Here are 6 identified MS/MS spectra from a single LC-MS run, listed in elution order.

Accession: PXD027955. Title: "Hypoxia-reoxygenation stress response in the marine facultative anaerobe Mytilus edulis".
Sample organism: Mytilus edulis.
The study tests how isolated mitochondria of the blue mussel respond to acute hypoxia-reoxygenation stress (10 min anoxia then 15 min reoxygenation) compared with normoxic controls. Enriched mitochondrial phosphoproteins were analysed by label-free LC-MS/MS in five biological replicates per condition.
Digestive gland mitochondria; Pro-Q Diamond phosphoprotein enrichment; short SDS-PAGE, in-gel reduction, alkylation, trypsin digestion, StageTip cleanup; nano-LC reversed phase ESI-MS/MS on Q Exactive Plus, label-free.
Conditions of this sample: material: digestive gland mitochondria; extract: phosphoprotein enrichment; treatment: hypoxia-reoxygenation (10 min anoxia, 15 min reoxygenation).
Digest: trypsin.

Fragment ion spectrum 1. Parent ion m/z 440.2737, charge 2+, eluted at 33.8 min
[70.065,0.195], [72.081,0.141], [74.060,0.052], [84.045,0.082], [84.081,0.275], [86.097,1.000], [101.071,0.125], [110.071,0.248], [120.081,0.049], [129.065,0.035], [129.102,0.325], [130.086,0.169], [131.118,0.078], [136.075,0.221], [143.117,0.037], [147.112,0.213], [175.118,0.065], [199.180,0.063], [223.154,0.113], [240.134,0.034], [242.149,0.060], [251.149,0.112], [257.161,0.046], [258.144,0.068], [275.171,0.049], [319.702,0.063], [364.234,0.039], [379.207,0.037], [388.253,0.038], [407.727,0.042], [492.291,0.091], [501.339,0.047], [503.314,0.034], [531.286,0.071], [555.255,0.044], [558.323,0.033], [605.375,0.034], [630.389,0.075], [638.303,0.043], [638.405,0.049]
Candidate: GAIHLLQK
Chance of being right: 0.99
PTMs: none | Elemental formula: C40H70N12O10 | Calculated mass: 878.5338 Da | Neutral mass: 878.533 Da
Fragment matches: imm(L/I) (86.097), y1-H2O (129.102), imm(K-NH3) (84.081), imm(H) (110.071), y1 (147.112), y1-NH3 (130.086), a2 (101.071), int. IH-CO (223.154), int. IH (251.149), b5 (492.291), imm(Q-NH3) (84.045), y2-NH3 (258.144), y5++ (319.702), b3 (242.149), y5 (638.405), y2 (275.171), y4 (501.339), y2-H2O (257.161), int. IHL (364.234), y3 (388.253), b4 (379.207), b2 (129.065), b6 (605.375)

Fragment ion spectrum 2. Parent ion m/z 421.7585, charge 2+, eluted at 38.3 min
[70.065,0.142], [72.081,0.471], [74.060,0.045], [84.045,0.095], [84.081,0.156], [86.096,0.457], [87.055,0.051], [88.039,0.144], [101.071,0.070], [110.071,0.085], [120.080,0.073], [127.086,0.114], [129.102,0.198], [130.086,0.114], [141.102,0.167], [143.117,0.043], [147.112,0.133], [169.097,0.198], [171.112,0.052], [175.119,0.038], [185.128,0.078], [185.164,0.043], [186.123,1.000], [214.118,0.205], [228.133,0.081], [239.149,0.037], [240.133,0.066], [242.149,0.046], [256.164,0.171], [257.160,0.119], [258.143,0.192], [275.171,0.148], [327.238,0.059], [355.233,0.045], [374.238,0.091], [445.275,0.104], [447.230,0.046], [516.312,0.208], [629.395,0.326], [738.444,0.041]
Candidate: NVLAAVQK
Chance of being right: 0.99
PTMs: none | Elemental formula: C37H67N11O11 | Calculated mass: 841.5022 Da | Neutral mass: 841.502 Da
Fragment matches: a2 (186.123), imm(V) (72.081), imm(L/I) (86.096), y6 (629.395), y5 (516.312), b2 (214.118), y1-H2O (129.102), y2-NH3 (258.143), int. LAA (256.164), imm(K-NH3) (84.081), y2 (275.171), y1 (147.112), y2-H2O (257.160), y1-NH3 (130.086), y4 (445.275), imm(Q-NH3) (84.045), y3 (374.238), int. VQ (228.133), int. LA (185.128), imm(Q) (101.071), int. AV (171.112), a1 (87.055), int. AAV (242.149), int. VLAA (355.233), int. AV-CO (143.117)

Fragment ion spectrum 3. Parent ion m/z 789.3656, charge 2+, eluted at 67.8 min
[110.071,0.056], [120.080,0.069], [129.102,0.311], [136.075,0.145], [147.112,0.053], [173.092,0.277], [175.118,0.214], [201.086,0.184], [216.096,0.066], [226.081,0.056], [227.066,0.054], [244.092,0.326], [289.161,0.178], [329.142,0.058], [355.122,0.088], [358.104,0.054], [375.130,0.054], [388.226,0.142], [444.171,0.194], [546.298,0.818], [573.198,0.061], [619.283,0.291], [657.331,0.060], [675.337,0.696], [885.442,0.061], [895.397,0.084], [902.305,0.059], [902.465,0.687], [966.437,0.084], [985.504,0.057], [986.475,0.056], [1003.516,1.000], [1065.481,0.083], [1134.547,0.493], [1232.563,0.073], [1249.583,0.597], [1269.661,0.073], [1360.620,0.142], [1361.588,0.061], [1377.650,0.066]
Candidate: AEQDMTNLEGTVNR
Chance of being right: 0.99
PTMs: none | Elemental formula: C62H104N20O26S | Calculated mass: 1576.7151 Da | Neutral mass: 1576.717 Da
Fragment matches: y9 (1003.516), y5 (546.298), y6 (675.337), y8 (902.465), y11 (1249.583), y10 (1134.547), int. QD (244.092), a2 (173.092), y1 (175.118), b4 (444.171), b2 (201.086), y2 (289.161), y3 (388.226), y12-NH3 (1360.620), y11-NH3 (1232.563), int. TN (216.096), y12 (1377.650), y8-NH3 (885.442), y6-H2O (657.331), b3 (329.142), y9-H2O (985.504), y9-NH3 (986.475), int. QDM (375.130)

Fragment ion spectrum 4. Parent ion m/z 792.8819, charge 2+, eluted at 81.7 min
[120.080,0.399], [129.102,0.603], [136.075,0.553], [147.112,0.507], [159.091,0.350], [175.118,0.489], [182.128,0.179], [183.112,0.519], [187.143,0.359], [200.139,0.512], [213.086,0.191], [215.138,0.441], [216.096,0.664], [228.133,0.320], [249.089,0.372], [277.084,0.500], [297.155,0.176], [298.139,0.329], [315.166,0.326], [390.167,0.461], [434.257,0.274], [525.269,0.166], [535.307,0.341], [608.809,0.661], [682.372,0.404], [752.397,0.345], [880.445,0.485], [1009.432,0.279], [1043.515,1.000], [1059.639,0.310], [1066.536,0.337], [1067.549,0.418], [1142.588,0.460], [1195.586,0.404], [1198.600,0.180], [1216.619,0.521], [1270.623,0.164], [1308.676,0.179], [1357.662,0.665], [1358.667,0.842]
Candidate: M(+15.99)ELENGNVFTSSLK
Chance of being right: 0.99
PTMs: oxidation on M1 | Elemental formula: C67H109N17O25S | Calculated mass: 1583.7501 Da | Neutral mass: 1583.749 Da
Fragment matches: y1-H2O (129.102), y1 (147.112), b2 (277.084), b3 (390.167), y11 (1195.586), y6 (682.372), imm(F) (120.080), a2 (249.089), y5 (535.307), y10 (1066.536), y4 (434.257), b2-CH4SO (213.086), y12 (1308.676), y10-NH3++ (525.269)
Likely also present: QVSQVYQTIEFSR, charge 2, m/z 792.90; its peaks: y1 (175.118), b2 (228.133), b3 (315.166), y7 (880.445), y8 (1043.515), y11 (1357.662)

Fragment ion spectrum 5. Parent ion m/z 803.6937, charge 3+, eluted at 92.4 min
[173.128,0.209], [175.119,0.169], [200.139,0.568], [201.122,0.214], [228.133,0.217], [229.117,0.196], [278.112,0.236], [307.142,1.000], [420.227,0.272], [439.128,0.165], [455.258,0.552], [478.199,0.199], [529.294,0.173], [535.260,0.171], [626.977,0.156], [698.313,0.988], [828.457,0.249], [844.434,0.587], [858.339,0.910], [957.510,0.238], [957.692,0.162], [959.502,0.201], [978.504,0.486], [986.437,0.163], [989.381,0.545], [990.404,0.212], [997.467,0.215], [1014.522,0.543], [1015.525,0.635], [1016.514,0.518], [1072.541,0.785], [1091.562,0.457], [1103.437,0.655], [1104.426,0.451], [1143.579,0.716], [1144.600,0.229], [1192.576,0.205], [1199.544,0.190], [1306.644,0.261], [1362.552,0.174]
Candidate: KIIEGESSLDAYNMC(+57.02)YDLC(+57.02)K
Chance of being right: 0.99
PTMs: carbamidomethylation on C15 and carbamidomethylation on C19 | Elemental formula: C102H161N25O36S3 | Calculated mass: 2408.0698 Da | Neutral mass: 2408.059 Da
Fragment matches: y2 (307.142), y5 (698.313), y6 (858.339), b10 (1072.541), b11 (1143.579), y8 (1103.437), b8 (844.434), y7 (989.381), y3 (420.227), b12 (1306.644), b9 (957.510), int. YN (278.112), int. SL (201.122), int. SL-CO (173.128), int. LD (229.117), y4 (535.260), int. C(+57.02)YD (439.128), b17-H2O++ (986.437)

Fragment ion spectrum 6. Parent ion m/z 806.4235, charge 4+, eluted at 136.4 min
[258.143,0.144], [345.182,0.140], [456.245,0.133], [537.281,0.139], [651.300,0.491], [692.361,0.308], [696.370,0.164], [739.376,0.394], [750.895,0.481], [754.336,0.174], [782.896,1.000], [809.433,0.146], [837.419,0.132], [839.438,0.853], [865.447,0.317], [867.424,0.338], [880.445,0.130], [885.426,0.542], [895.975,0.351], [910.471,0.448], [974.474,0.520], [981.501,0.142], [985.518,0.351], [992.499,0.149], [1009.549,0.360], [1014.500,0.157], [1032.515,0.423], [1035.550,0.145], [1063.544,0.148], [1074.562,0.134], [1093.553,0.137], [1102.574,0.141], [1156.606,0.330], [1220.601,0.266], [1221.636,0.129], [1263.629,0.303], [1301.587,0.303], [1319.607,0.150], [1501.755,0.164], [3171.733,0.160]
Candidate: TPNPSSTSLFETGLLISSGLFVTQAHKSM(+15.99)R
Chance of being right: 0.90
PTMs: oxidation on M29 | Elemental formula: C141H228N38O46S | Calculated mass: 3221.6391 Da | Neutral mass: 3221.665 Da
Fragment matches: y14++ (782.896), y15++ (839.438), b9 (885.426), y8 (974.474), y14-CH4SO++ (750.895), b10 (1032.515), y13++ (739.376), y9-CH4SO (1009.549), y16++ (895.975), b9-H2O (867.424), b13-H2O (1301.587), y10 (1220.601), b8-H2O (754.336), b10-H2O (1014.500), b13 (1319.607), y7-CH4SO (809.433), int. SGL (258.143), y4 (537.281)